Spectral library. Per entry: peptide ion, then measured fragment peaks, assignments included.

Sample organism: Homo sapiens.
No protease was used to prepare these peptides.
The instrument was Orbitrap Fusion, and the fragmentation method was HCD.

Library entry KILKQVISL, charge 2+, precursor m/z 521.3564
#1 86.096 (100) L/I immonium
#2 587.261 (94)
#3 129.102 (44)
#4 84.080 (42) K-17 immonium
#5 201.124 (38) y2-18
#6 235.119 (37)
#7 219.134 (26) y2
#8 301.060 (20)
#9 813.431 (20)
#10 299.063 (18)
#11 823.583 (18) b7
#12 132.102 (17) y1
#13 437.278 (17)
#14 229.119 (17)
#15 700.346 (17)
#16 183.113 (14)
#17 197.165 (13)
#18 324.193 (13)
#19 398.296 (13)
#20 110.071 (12)
#21 406.773 (12)
#22 409.283 (11)
#23 710.497 (11) b6
#24 626.403 (10)
#25 490.207 (10)
#26 173.128 (10)
#27 442.292 (9)
#28 569.250 (8)
#29 800.530 (8) y7
#30 505.109 (8)
#31 242.187 (8) b2
#32 469.316 (8) int LKQV
#33 167.055 (7)
#34 166.061 (7)
#35 199.181 (7)
#36 582.403 (7)
#37 211.108 (6)
#38 512.270 (6)
#39 355.273 (6) b3
#40 417.037 (5)
#41 500.192 (5)
#42 225.099 (5)
#43 342.203 (5)
#44 228.135 (5)
#45 383.278 (5)
#46 207.124 (5)
#47 370.246 (5) int LKQ
#48 512.844 (5) precursor-17(2+)
#49 913.617 (5) y8
#50 84.044 (5) Q-17 immonium
#51 412.294 (5) b7(2+)
#52 185.165 (5)
#53 593.417 (5) b5-18
#54 346.975 (4)
#55 296.198 (4)
#56 341.754 (4)
#57 840.536 (4)
#58 102.055 (4)
#59 511.375 (4)
#60 203.139 (4)
#61 397.768 (4)
#62 400.305 (4)
#63 407.218 (4)
#64 187.144 (4)
Match probability: 0.95

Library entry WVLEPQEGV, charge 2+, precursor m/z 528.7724
#1 175.108 (100) y2
#2 258.160 (88) a2
#3 118.086 (83) y1
#4 286.155 (80) b2
#5 882.434 (67) b7
#6 226.119 (63) int PQ
#7 129.102 (55)
#8 753.392 (53) b6
#9 355.161 (50) int EPQ
#10 939.456 (49) b8
#11 86.096 (46) L/I immonium
#12 84.044 (42) E-18 immonium
#13 159.092 (37) W immonium
#14 399.239 (34) b3
#15 136.076 (32)
#16 102.055 (30) E immonium
#17 241.134 (26)
#18 511.254 (22) y5-18
#19 470.232 (22)
#20 120.081 (21)
#21 304.151 (21) y3
#22 115.086 (21)
#23 500.287 (19)
#24 286.140 (18) y3-18
#25 870.382 (17)
#26 243.134 (16) int LE
#27 174.055 (14)
#28 101.071 (13) Q immonium
#29 412.184 (13) int PQEG
#30 169.061 (12)
#31 233.150 (12)
#32 658.305 (12) y6
#33 441.722 (12)
#34 186.128 (12)
#35 512.236 (11) y5-17
#36 157.097 (11) y2-18
#37 682.424 (11)
#38 338.135 (10)
#39 240.135 (10)
#40 130.065 (10)
#41 186.087 (10)
#42 198.124 (10) int PQ-28
#43 213.139 (9)
#44 132.102 (9)
#45 483.260 (9)
#46 337.151 (9) int EPQ-18
#47 415.198 (9)
#48 269.129 (8)
#49 258.109 (8) int QE
#50 161.092 (8)
#51 342.202 (8) int VLE
#52 519.767 (8) precursor-18(2+)
#53 771.388 (7) y7
#54 209.092 (7)
#55 187.087 (7)
#56 170.060 (7)
#57 825.446 (7)
#58 187.144 (7)
#59 241.082 (7)
#60 723.315 (6)
#61 895.385 (6)
#62 132.081 (6)
#63 316.130 (6)
#64 494.225 (6)
Match probability: 0.99

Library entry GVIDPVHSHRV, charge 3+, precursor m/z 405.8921
#1 530.289 (100) y9(2+)
#2 129.102 (78) a2
#3 416.233 (43) y7(2+)
#4 473.746 (28) y8(2+)
#5 635.337 (26) y5
#6 110.071 (24) H immonium
#7 498.278 (23) y4
#8 157.097 (20) b2
#9 86.096 (20) L/I immonium
#10 318.173 (16) y5(2+)
#11 831.457 (10) y7
#12 399.211 (9)
#13 169.134 (8) int PV-28
#14 536.269 (7)
#15 353.861 (7) y9(3+)
#16 734.405 (7) y6
#17 225.099 (6) int HS
#18 309.167 (5) y5-18(2+)
#19 173.485 (5)
#20 229.118 (5) int ID
#21 366.699 (5)
#22 201.124 (4) int ID-28
#23 411.247 (4) y3
#24 175.119 (4)
#25 481.253 (4) y4-17
#26 268.638 (4)
#27 213.087 (4) int DP
#28 424.212 (3)
#29 372.699 (3)
#30 183.113 (3)
#31 334.187 (3) int PVH
#32 185.092 (3) int DP-28
#33 618.309 (3) y5-17
#34 521.285 (2) y9-18(2+)
#35 237.135 (2) int VH
#36 197.128 (2) int PV
#37 326.136 (2)
#38 277.141 (2)
#39 186.123 (2)
#40 265.129 (2)
#41 274.187 (2) y2
#42 259.633 (2)
#43 257.160 (2) y2-17
#44 314.137 (2)
#45 136.075 (2)
#46 368.208 (2)
#47 438.067 (2)
#48 732.389 (2)
#49 324.167 (2) int VHS
#50 394.219 (2) y3-17
#51 323.164 (2)
#52 402.020 (2)
#53 326.172 (2) int IDP
#54 421.221 (2) int PVHS
#55 312.180 (2)
#56 120.080 (2)
#57 501.723 (2)
#58 617.321 (2) y5-18
#59 185.165 (1)
#60 562.300 (1)
#61 468.858 (1)
#62 252.146 (1)
#63 464.740 (1) y8-18(2+)
#64 715.375 (1)
Match probability: 0.99

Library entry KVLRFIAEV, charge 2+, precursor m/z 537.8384
#1 84.081 (100) K-17 immonium
#2 129.103 (96)
#3 86.097 (66) L/I immonium
#4 848.514 (42)
#5 947.583 (35)
#6 120.082 (27) F immonium
#7 829.556 (26)
#8 958.599 (26)
#9 229.120 (25) y2-18
#10 865.441 (25)
#11 118.087 (24) y1
#12 479.803 (21)
#13 185.166 (20)
#14 183.114 (15)
#15 758.518 (15)
#16 631.770 (15)
#17 102.056 (15) E immonium
#18 110.072 (14)
#19 801.561 (14)
#20 143.119 (13)
#21 213.161 (12)
#22 201.089 (12)
#23 365.765 (12)
#24 730.523 (12)
#25 718.405 (11)
#26 847.511 (11) y7
#27 84.045 (11) E-18 immonium
#28 183.151 (10)
#29 260.199 (10)
#30 253.168 (10)
#31 915.501 (9)
#32 930.602 (9)
#33 670.420 (9)
#34 529.833 (8)
#35 645.434 (8)
#36 173.093 (8)
#37 401.285 (8)
#38 812.528 (7)
#39 731.435 (7)
#40 161.093 (7)
#41 389.149 (7)
#42 465.806 (7)
#43 218.152 (7)
#44 617.438 (6)
#45 802.416 (6)
#46 828.553 (6) b7
#47 415.282 (6)
#48 801.442 (6)
#49 497.360 (6) b4
#50 373.284 (6)
#51 661.624 (6)
#52 757.523 (5)
#53 493.774 (5)
#54 493.165 (5)
#55 735.430 (5)
#56 729.520 (5)
#57 101.108 (5) a1
#58 530.293 (5)
#59 688.312 (5)
#60 741.493 (5)
#61 488.809 (5)
#62 830.496 (5)
#63 529.339 (5)
#64 749.444 (4)
Match probability: 0.99

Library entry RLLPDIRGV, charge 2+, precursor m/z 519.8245
#1 86.096 (100) L/I immonium
#2 299.062 (84)
#3 120.081 (78)
#4 595.356 (78) b5
#5 444.293 (75) y4
#6 129.102 (38)
#7 219.149 (38)
#8 173.128 (30)
#9 791.414 (30)
#10 504.108 (25)
#11 84.081 (21)
#12 167.055 (21)
#13 132.102 (21)
#14 187.144 (20)
#15 922.476 (20)
#16 247.144 (20)
#17 837.409 (19)
#18 416.037 (18)
#19 118.086 (18) y1
#20 110.071 (18)
#21 793.440 (17)
#22 253.166 (17) b2-17
#23 225.171 (15)
#24 345.224 (13)
#25 690.341 (13)
#26 201.123 (13)
#27 496.755 (13)
#28 523.371 (13)
#29 578.330 (12) b5-17
#30 344.976 (12)
#31 474.740 (12)
#32 470.290 (11)
#33 790.412 (11)
#34 149.045 (10)
#35 91.057 (10)
#36 364.235 (9)
#37 183.149 (8)
#38 415.038 (8)
#39 215.139 (8)
#40 360.029 (8)
#41 229.118 (8)
#42 173.481 (8)
#43 168.055 (8)
#44 359.028 (8)
#45 374.239 (8)
#46 211.144 (8)
#47 454.275 (7)
#48 383.276 (7) b3
#49 794.457 (7)
#50 453.774 (7)
#51 157.133 (7)
#52 245.186 (7)
#53 270.192 (7) b2
#54 136.075 (7)
#55 511.312 (7) precursor-17(2+)
#56 112.087 (7) R-17 immonium
#57 461.742 (7)
#58 281.051 (7)
#59 494.272 (7)
#60 183.113 (6)
#61 239.095 (6)
#62 419.209 (6)
#63 660.375 (6)
#64 318.111 (6)
Match probability: 0.98